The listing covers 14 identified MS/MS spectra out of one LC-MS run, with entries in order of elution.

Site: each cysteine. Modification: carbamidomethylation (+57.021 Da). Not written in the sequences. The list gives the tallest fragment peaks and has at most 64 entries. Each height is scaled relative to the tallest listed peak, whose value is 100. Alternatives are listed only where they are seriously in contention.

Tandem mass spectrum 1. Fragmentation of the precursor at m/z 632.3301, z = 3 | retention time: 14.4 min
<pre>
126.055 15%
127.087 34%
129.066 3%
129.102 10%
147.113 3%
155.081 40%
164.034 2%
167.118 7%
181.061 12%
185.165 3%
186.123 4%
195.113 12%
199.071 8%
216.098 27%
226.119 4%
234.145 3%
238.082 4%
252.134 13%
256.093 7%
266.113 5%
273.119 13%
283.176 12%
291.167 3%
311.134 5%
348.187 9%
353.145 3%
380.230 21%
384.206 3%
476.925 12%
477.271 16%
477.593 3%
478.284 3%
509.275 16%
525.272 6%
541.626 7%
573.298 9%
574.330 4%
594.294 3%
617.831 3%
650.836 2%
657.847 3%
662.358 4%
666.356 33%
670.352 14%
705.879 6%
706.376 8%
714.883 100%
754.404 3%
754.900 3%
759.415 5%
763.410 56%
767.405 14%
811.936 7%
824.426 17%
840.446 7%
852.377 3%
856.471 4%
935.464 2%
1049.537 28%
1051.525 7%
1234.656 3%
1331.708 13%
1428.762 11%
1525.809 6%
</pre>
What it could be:
#1 SQGPPPPGKPQGPPPQGGSK (confidence 0.99)
Peak labels:
- 127.087: internal GP-CO
- 129.102: y1-H2O
- 147.113: y1
- 155.081: internal GP
- 167.118: internal PP-CO
- 186.123: internal GK
- 195.113: internal PP
- 199.071: b2-NH3
- 216.098: b2
- 226.119: internal PQ
- 234.145: y2
- 252.134: internal GPP
- 256.093: b3-NH3
- 273.119: b3
- 283.176: internal PGK
- 291.167: y3
- 348.187: y4
- 353.145: b4-NH3
- 380.230: internal PPGK
- 384.206: y8^2
- 525.272: y11^2
- 541.626: y17^3
- 573.298: y6
- 617.831: y13^2
- 657.847: y14-NH3^2
- 666.356: y14^2
- 670.352: y7
- 705.879: y15-H2O^2
- 706.376: y15-NH3^2
- 714.883: y15^2
- 754.404: y16-H2O^2
- 754.900: y16-NH3^2
- 763.410: y16^2
- 767.405: y8
- 811.936: y17^2
- 824.426: y9
- 840.446: y18^2
- 935.464: y10-NH3
- 1049.537: y11
- 1234.656: y13
- 1331.708: y14
- 1428.762: y15
- 1525.809: y16

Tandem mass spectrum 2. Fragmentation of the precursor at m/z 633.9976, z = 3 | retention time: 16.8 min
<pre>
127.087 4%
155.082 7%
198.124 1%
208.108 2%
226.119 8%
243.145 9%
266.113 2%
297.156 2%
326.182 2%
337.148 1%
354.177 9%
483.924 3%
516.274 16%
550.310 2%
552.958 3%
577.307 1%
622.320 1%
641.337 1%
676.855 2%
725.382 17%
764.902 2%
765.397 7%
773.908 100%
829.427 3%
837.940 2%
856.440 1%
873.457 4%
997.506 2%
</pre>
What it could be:
#1 GPAQPPAQRPPGPAASSSAR (confidence 0.90)
Peak labels:
- 127.087: a2
- 155.082: b2
- 198.124: a3
- 208.108: b3-H2O
- 226.119: b3
- 297.156: internal PAQ
- 326.182: a4
- 337.148: b4-NH3
- 354.177: b4
- 550.310: internal PPAQR
- 577.307: y12^2
- 641.337: y13^2
- 676.855: y14^2
- 725.382: y15^2
- 764.902: y16-H2O^2
- 765.397: y16-NH3^2
- 773.908: y16^2
- 829.427: y17-NH3^2
- 837.940: y17^2
- 873.457: y18^2
- 997.506: y11

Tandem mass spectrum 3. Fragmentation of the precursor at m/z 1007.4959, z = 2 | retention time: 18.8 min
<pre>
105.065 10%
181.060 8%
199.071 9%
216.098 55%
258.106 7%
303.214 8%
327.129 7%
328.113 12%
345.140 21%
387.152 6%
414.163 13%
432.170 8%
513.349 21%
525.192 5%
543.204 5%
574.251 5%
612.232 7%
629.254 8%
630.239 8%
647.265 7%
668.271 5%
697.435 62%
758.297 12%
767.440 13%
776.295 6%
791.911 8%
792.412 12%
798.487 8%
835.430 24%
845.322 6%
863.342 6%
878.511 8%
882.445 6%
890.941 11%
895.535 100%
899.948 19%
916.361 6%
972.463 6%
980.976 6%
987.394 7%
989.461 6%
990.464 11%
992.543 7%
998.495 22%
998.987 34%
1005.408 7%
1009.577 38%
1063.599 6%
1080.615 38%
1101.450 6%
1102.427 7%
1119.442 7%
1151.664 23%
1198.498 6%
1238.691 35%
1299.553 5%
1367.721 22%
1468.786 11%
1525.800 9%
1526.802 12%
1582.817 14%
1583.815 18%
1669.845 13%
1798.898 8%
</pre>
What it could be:
#1 SQESGGTESAANPTPSPIRK (confidence 0.99)
Peak labels:
- 199.071: b2-NH3
- 216.098: b2
- 258.106: internal QE
- 303.214: y2
- 327.129: b3-H2O
- 328.113: b3-NH3
- 345.140: b3
- 414.163: b4-H2O
- 432.170: b4
- 513.349: y4
- 629.254: b7-H2O
- 630.239: b7-NH3
- 647.265: b7
- 697.435: y6
- 758.297: b8-H2O
- 776.295: b8
- 791.911: y16^2
- 792.412: y16^2+i
- 798.487: y7
- 835.430: y17^2
- 845.322: b9-H2O
- 863.342: b9
- 878.511: y8-NH3
- 890.941: y18-H2O^2
- 895.535: y8
- 899.948: y18^2
- 916.361: b10-H2O
- 987.394: b11-H2O
- 992.543: y9-NH3
- 998.495: precursor-H2O^2
- 998.987: precursor-NH3^2
- 1005.408: b11
- 1009.577: y9
- 1063.599: y10-NH3
- 1080.615: y10
- 1101.450: b12-H2O
- 1102.427: b12-NH3
- 1119.442: b12
- 1151.664: y11
- 1198.498: b13-H2O
- 1238.691: y12
- 1299.553: b14-H2O
- 1367.721: y13
- 1468.786: y14
- 1525.800: y15
- 1526.802: y15+i
- 1582.817: y16
- 1583.815: y16+i
- 1669.845: y17
- 1798.898: y18

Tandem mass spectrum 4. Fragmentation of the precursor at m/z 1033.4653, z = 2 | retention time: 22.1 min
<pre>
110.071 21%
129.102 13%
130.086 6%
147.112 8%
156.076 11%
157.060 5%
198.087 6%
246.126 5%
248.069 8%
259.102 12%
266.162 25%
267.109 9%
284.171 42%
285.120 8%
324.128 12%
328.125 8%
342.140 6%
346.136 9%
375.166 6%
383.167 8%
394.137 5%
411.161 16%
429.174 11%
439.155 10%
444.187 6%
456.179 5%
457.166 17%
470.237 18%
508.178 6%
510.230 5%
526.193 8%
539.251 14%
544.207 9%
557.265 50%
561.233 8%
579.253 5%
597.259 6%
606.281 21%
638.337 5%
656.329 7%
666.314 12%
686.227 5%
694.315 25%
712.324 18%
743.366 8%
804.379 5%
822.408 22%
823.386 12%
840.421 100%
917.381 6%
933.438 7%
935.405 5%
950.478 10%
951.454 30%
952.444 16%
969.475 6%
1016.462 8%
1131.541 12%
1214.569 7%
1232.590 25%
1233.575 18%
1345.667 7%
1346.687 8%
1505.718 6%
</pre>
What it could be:
#1 AGSSGNSCITYQPSVSGEHK (confidence 0.99)
Peak labels:
- 110.071: imm(H)
- 129.102: y1-H2O
- 130.086: y1-NH3
- 147.112: y1
- 198.087: b3-H2O
- 248.069: internal SC
- 259.102: internal SGN
- 266.162: y2-H2O
- 267.109: internal EH
- 284.171: y2
- 285.120: b4-H2O
- 324.128: internal GEH
- 342.140: b5-H2O
- 346.136: internal SSGN
- 375.166: internal CIT
- 411.161: internal SGEH
- 456.179: b6-H2O
- 457.166: b6-NH3
- 470.237: y4
- 539.251: y5-H2O
- 544.207: b7-NH3
- 557.265: y5
- 561.233: b7
- 638.337: y6-H2O
- 656.329: y6
- 743.366: y7
- 822.408: y8-H2O
- 823.386: y8-NH3
- 840.421: y8
- 917.381: b10-H2O
- 935.405: b10
- 950.478: y9-H2O
- 951.454: y9-NH3
- 1131.541: y10
- 1214.569: y11-H2O
- 1232.590: y11
- 1345.667: y12
- 1505.718: y13

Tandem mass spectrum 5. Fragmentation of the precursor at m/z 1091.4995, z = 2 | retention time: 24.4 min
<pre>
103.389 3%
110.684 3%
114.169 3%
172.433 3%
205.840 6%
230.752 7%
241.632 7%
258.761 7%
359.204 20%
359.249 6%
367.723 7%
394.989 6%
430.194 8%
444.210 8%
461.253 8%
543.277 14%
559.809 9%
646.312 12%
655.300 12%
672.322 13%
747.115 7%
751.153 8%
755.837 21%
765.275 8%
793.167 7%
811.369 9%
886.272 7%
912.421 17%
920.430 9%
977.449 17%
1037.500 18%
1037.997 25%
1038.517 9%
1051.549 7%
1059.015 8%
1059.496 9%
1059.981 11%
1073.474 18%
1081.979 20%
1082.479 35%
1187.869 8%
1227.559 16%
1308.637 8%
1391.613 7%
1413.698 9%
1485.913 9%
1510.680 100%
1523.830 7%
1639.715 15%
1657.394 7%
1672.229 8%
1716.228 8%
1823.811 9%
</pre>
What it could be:
#1 VENSLEPADDTVHESAEPSR (confidence 0.90)
Peak labels:
- 359.204: y3
- 430.194: b4
- 444.210: internal ENSL
- 543.277: b5
- 646.312: y6
- 655.300: b6-NH3
- 672.322: b6
- 755.837: y14^2
- 811.369: y15-H2O^2
- 912.421: y8
- 920.430: y17^2
- 977.449: y18^2
- 1082.479: precursor-H2O^2
- 1227.559: y11
- 1510.680: y14
- 1639.715: y15
- 1823.811: b17

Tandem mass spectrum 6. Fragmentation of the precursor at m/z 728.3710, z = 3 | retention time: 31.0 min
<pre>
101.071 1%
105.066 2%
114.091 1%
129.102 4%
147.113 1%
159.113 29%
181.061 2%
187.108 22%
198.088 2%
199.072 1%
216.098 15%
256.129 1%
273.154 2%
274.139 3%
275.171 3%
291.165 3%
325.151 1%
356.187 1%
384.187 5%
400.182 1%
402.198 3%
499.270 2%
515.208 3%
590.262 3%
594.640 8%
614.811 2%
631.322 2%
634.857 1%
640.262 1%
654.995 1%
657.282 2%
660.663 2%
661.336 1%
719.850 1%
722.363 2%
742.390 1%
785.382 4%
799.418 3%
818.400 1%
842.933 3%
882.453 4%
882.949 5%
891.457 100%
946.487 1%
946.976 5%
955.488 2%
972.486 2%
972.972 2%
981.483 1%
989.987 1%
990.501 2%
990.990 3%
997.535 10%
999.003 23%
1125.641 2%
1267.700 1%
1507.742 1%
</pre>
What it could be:
#1 SVSQPSNTDAAKPTYTFLQK (confidence 0.99)
Peak labels:
- 101.071: imm(Q)
- 129.102: y1-H2O
- 147.113: y1
- 159.113: a2
- 187.108: b2
- 198.088: internal SQ-H2O
- 216.098: internal SQ
- 256.129: b3-H2O
- 274.139: b3
- 275.171: y2
- 384.187: b4-H2O
- 400.182: internal SQPS
- 402.198: b4
- 499.270: y8^2
- 515.208: internal PSNTD
- 722.363: precursor-H2O^3
- 742.390: y13^2
- 799.418: y14^2
- 842.933: y15^2
- 882.453: y16-H2O^2
- 882.949: y16-NH3^2
- 891.457: y16^2
- 946.487: y17-H2O^2
- 946.976: y17-NH3^2
- 955.488: y17^2
- 989.987: y18-H2O^2
- 990.501: y18-NH3^2
- 997.535: y8
- 999.003: y18^2
- 1125.641: y9
- 1267.700: y11

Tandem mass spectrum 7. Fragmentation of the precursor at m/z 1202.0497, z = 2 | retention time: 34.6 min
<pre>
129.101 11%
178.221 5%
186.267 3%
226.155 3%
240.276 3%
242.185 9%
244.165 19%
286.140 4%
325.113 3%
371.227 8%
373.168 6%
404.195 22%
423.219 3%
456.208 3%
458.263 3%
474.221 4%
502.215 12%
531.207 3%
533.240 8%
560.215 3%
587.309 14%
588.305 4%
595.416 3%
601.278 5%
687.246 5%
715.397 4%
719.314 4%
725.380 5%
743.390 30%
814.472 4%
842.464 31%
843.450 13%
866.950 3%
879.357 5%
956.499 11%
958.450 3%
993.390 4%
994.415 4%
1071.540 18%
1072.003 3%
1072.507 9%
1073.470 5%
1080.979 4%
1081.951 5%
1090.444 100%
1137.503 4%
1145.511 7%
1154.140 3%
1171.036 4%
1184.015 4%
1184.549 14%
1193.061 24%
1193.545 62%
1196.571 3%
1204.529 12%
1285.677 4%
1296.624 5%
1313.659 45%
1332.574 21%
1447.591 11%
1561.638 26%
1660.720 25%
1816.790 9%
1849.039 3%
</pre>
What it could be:
#1 IKESEGVVNDELPNCWECPK (confidence 0.99)
Peak labels:
- 129.101: y1-H2O
- 226.155: y2-H2O
- 242.185: b2
- 244.165: y2
- 286.140: internal EGV
- 371.227: b3
- 404.195: y3
- 458.263: b4
- 474.221: internal KESE
- 533.240: y4
- 587.309: b5
- 715.397: a7
- 719.314: y5
- 725.380: b7-H2O
- 743.390: b7
- 814.472: a8
- 842.464: b8
- 879.357: y6
- 956.499: b9
- 993.390: y7
- 1071.540: b10
- 1090.444: y8
- 1145.511: y19^2
- 1193.061: precursor-H2O^2
- 1193.545: precursor-NH3^2
- 1296.624: b12-NH3
- 1313.659: b12
- 1332.574: y10
- 1447.591: y11
- 1561.638: y12
- 1660.720: y13
- 1816.790: y15

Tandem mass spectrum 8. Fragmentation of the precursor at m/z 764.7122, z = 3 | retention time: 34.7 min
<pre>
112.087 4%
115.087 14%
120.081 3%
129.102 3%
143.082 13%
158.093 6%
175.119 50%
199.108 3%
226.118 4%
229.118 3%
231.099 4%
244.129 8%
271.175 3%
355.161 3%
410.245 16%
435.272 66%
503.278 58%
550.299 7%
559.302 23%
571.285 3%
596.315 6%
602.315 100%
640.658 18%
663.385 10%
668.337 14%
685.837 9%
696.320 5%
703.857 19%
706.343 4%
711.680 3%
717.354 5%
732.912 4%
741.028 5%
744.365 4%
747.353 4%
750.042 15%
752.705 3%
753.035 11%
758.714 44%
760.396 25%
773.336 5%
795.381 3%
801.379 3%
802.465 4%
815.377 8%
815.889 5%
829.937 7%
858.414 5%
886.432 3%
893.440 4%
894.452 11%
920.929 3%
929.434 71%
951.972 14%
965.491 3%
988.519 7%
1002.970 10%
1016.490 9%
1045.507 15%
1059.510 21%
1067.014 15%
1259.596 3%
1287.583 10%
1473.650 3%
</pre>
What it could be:
#1 AATEDERLAGSGEGERLDFLR (confidence 0.99)
Peak labels:
- 112.087: imm(R-NH3)
- 115.087: a2
- 120.081: imm(F)
- 143.082: b2
- 158.093: y1-NH3
- 175.119: y1
- 226.118: b3-H2O
- 229.118: internal LD
- 231.099: internal TE
- 244.129: b3
- 271.175: y2-NH3
- 355.161: b4-H2O
- 410.245: y6^2
- 435.272: y3
- 503.278: y8^2
- 550.299: y4
- 596.315: y10^2
- 663.385: y5
- 668.337: y12^2
- 703.857: y13^2
- 717.354: y19^3
- 758.714: precursor-H2O^3
- 760.396: y14^2
- 773.336: b7
- 802.465: y6-NH3
- 815.377: b16^2
- 829.937: y15-NH3^2
- 886.432: b8
- 894.452: y16-NH3^2
- 929.434: b18^2
- 951.972: y17-NH3^2
- 988.519: y8-NH3
- 1002.970: b19^2
- 1016.490: y18-NH3^2
- 1059.510: b20^2
- 1067.014: y19-NH3^2
- 1287.583: b13
- 1473.650: b15

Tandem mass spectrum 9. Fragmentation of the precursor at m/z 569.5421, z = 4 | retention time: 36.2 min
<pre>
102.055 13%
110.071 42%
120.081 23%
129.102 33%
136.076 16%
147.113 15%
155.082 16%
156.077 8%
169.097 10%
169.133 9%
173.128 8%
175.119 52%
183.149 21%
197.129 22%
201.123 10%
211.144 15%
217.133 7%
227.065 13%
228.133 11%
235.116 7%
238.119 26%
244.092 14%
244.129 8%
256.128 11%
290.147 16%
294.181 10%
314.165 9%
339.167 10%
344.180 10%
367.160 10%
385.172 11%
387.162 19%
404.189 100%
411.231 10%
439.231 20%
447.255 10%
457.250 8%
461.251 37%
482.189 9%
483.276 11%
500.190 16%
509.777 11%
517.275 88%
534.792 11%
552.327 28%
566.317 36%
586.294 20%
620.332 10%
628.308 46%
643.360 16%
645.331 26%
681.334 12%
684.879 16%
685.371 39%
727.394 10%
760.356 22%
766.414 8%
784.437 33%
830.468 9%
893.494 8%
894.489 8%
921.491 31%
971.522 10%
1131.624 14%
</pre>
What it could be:
#1 TSIHFVVHPLPGTEDQLNDR (confidence 0.99)
Peak labels:
- 102.055: imm(E)
- 110.071: imm(H)
- 120.081: imm(F)
- 155.082: internal PG
- 173.128: internal SI-CO
- 175.119: y1
- 183.149: internal PL-CO
- 201.123: internal SI
- 211.144: internal PL
- 228.133: internal LN
- 238.119: internal PGT-H2O
- 244.092: internal DQ
- 256.128: internal PGT
- 290.147: y2
- 314.165: y5-H2O^2
- 385.172: internal PGTE
- 387.162: y3-NH3
- 404.189: y3
- 439.231: b4
- 461.251: b8^2
- 509.777: b9^2
- 517.275: y4
- 566.317: b10^2
- 586.294: b5
- 628.308: y5-NH3
- 643.360: b12^2
- 645.331: y5
- 684.879: b13-H2O^2
- 685.371: b6
- 760.356: y6
- 766.414: b7-H2O
- 784.437: b7
- 893.494: a8
- 894.489: a8+i
- 921.491: b8
- 1131.624: b10

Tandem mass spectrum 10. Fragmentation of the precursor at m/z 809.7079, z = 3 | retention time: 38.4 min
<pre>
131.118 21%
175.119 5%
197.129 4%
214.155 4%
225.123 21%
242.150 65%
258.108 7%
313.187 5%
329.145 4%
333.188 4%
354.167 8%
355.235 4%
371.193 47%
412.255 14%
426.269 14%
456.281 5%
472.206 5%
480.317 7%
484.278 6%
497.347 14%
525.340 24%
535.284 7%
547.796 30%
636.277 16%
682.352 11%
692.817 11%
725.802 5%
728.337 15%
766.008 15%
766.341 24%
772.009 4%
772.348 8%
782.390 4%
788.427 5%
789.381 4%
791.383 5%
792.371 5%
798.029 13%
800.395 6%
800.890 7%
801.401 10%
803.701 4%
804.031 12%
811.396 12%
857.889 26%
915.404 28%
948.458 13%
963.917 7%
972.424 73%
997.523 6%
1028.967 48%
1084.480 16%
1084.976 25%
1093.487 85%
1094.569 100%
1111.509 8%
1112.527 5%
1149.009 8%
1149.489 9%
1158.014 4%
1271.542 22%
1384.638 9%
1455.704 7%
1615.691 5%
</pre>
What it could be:
#1 LQEINDVCAICYHEFTTSAR (confidence 0.99)
Peak labels:
- 175.119: y1
- 214.155: a2
- 225.123: b2-NH3
- 242.150: b2
- 258.108: internal QE
- 329.145: internal NDV
- 333.188: y3
- 354.167: b3-NH3
- 371.193: b3
- 456.281: a4
- 472.206: internal EIND
- 484.278: b4
- 535.284: y5
- 636.277: y10^2
- 682.352: y6
- 692.817: y11^2
- 728.337: y12^2
- 772.009: y19^3
- 772.348: y19^3+i
- 803.701: precursor-H2O^3
- 804.031: precursor-NH3^3
- 811.396: y7
- 857.889: y14^2
- 915.404: y15^2
- 948.458: y8
- 963.917: y16-NH3^2
- 972.424: y16^2
- 1028.967: y17^2
- 1084.480: y18-H2O^2
- 1084.976: y18-NH3^2
- 1093.487: y18^2
- 1111.509: y9
- 1149.009: y19-NH3^2
- 1271.542: y10
- 1384.638: y11
- 1615.691: y13

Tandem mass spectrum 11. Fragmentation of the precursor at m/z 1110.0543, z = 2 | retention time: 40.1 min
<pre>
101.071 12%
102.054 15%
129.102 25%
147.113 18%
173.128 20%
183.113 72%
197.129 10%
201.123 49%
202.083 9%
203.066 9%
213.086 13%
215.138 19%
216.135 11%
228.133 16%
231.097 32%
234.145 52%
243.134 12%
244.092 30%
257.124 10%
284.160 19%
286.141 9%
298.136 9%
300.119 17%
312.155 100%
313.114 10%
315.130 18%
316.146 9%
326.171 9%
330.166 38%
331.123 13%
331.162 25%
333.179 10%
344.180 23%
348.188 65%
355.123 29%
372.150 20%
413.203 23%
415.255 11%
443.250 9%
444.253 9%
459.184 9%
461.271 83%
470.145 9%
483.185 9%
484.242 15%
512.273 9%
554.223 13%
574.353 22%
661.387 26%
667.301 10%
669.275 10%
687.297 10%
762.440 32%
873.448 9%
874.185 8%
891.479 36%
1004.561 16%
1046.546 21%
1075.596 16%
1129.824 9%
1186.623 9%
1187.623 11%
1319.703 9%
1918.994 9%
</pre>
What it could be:
#1 VTELSDQQDQAIETSILNSK (confidence 0.99)
Peak labels:
- 101.071: imm(Q)
- 102.054: imm(E)
- 129.102: y1-H2O
- 147.113: y1
- 173.128: a2
- 183.113: b2-H2O
- 201.123: b2
- 202.083: internal NS
- 203.066: internal SD
- 213.086: internal TE-H2O
- 215.138: internal EL-CO
- 216.135: y2-H2O
- 228.133: internal LN
- 231.097: internal TE
- 234.145: y2
- 243.134: internal EL
- 244.092: internal DQ
- 257.124: internal QQ
- 312.155: b3-H2O
- 313.114: internal SDQ-H2O
- 315.130: internal DQA
- 326.171: internal TEL-H2O
- 330.166: b3
- 331.123: internal SDQ
- 331.162: y3-NH3
- 344.180: internal TEL
- 348.188: y3
- 372.150: internal DQQ
- 415.255: a4
- 443.250: b4
- 459.184: internal SDQQ
- 461.271: y4
- 512.273: b5-H2O
- 574.353: y5
- 661.387: y6
- 762.440: y7
- 891.479: y8
- 1004.561: y9
- 1075.596: y10
- 1186.623: y11-NH3
- 1187.623: y11-NH3+i

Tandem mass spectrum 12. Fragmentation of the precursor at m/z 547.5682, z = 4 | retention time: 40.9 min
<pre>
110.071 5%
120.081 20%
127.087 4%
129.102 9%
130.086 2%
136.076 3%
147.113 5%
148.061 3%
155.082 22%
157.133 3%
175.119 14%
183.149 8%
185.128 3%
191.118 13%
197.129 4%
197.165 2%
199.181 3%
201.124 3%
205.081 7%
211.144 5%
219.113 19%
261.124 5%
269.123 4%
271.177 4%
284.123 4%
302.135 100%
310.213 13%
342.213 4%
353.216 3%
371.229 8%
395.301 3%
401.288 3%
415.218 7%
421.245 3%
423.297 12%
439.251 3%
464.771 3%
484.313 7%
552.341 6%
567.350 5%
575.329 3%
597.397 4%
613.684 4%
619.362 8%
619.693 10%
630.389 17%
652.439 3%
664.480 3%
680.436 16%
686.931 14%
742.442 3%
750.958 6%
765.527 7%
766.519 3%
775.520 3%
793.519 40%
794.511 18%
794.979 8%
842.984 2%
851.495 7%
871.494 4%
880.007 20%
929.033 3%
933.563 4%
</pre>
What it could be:
#1 FALPGNSQLGLRPGQHLILR (confidence 0.99)
Peak labels:
- 110.071: imm(H)
- 120.081: imm(F)
- 175.119: y1
- 191.118: a2
- 219.113: b2
- 269.123: internal PGN
- 271.177: y2-NH3
- 401.288: y3
- 464.771: y17^4
- 619.362: y17^3
- 619.693: y17^3+i
- 630.389: y11^2
- 686.931: y12^2
- 742.442: y13-NH3^2
- 750.958: y13^2
- 842.984: y15-NH3^2
- 851.495: y15^2
- 871.494: y16-NH3^2
- 880.007: y16^2
- 933.563: y8

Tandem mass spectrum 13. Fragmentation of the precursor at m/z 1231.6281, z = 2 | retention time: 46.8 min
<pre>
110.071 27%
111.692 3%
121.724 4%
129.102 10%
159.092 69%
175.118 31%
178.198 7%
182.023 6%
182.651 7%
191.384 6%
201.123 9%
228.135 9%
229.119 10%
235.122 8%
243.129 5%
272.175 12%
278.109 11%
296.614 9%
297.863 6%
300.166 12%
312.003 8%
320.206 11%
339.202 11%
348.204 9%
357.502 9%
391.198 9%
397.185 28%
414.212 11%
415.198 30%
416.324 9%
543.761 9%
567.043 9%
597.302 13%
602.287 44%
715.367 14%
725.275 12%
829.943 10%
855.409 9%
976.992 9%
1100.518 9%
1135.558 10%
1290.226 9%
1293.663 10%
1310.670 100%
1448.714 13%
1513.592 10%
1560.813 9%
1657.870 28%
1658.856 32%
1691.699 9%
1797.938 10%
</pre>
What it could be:
#1 EVWLNYPLHPLQLQEPNTDR (confidence 0.90)
Peak labels:
- 110.071: imm(H)
- 159.092: imm(W)
- 175.118: y1
- 201.123: a2
- 228.135: internal LN
- 229.119: b2
- 339.202: internal PLQ
- 348.204: internal PLH
- 391.198: y3
- 397.185: b3-H2O
- 414.212: internal WLN
- 415.198: b3
- 602.287: y5
- 715.367: y12-H2O^2
- 1100.518: y9
- 1135.558: b9-NH3
- 1293.663: y11-NH3
- 1310.670: y11
- 1560.813: y13
- 1657.870: y14

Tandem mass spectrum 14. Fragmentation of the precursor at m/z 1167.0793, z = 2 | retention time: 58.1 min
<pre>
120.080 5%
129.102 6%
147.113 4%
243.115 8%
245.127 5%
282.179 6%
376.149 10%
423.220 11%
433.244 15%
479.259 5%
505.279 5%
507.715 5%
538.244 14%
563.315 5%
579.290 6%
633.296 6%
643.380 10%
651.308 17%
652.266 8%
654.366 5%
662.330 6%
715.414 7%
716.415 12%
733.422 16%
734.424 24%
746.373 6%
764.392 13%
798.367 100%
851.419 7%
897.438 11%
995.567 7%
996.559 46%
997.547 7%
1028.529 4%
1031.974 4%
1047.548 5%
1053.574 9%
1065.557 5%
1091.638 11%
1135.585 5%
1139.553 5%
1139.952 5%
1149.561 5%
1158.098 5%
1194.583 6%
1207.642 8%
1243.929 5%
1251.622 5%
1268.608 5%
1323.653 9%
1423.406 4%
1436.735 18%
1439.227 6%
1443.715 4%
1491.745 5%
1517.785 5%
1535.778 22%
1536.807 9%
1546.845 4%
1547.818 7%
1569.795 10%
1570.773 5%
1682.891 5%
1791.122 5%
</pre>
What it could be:
#1 TPSDHLLSTLEELVPYDFEK (confidence 0.99)
Peak labels:
- 120.080: imm(F)
- 129.102: y1-H2O
- 147.113: y1
- 376.149: internal PYD
- 423.220: y3
- 479.259: internal DHLL
- 538.244: y4
- 633.296: b6-H2O
- 651.308: b6
- 662.330: b12^2
- 746.373: b7-H2O
- 764.392: b7
- 798.367: y6
- 851.419: b8
- 897.438: y7
- 1047.548: b10-H2O
- 1065.557: b10
- 1139.553: y9
- 1158.098: precursor-H2O^2
- 1194.583: b11
- 1268.608: y10
- 1323.653: b12
- 1436.735: b13
- 1517.785: b14-H2O
- 1535.778: b14
- 1569.795: y13

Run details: The method of fragmentation was HCD. Material: synthetic peptides.